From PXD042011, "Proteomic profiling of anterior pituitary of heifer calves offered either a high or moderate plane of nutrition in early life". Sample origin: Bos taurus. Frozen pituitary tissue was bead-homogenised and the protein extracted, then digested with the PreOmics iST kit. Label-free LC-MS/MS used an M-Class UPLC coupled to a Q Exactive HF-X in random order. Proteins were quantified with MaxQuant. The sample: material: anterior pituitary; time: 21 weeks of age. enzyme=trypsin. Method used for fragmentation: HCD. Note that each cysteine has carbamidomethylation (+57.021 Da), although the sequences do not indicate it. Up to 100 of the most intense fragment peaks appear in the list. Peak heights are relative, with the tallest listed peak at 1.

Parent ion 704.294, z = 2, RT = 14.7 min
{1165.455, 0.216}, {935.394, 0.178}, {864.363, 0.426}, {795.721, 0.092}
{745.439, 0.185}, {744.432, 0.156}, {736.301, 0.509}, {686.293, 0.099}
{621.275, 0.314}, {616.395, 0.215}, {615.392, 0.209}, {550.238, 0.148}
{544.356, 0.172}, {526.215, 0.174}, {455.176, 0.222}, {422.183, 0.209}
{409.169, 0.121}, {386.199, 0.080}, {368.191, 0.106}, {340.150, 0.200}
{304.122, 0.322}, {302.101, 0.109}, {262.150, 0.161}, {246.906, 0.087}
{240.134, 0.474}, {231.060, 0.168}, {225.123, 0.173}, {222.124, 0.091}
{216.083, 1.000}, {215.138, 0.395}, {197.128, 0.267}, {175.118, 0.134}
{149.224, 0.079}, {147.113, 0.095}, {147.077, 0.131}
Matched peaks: y1 = 175.118, a2 = 215.138, b2-H2O = 225.123, DD internal = 231.060, y2 = 262.150, b3-H2O = 340.150, y3 = 422.183, b4-H2O = 455.176, b5-H2O = 526.215, y4 = 550.238, y5 = 621.275, y6 = 736.301, y7 = 864.363, y8 = 935.394, y10 = 1165.455
Peptide: ELDDAQDAQCSR
Posterior probability: 99%
Modifications: only the fixed ones; Formula: C53H86N18O25S; Explained intensity: 47%; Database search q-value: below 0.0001; Protein: Retinoic acid receptor responder protein 2 (RARRES2, Q29RS5); Order not fixed by the main ion series: E1-L2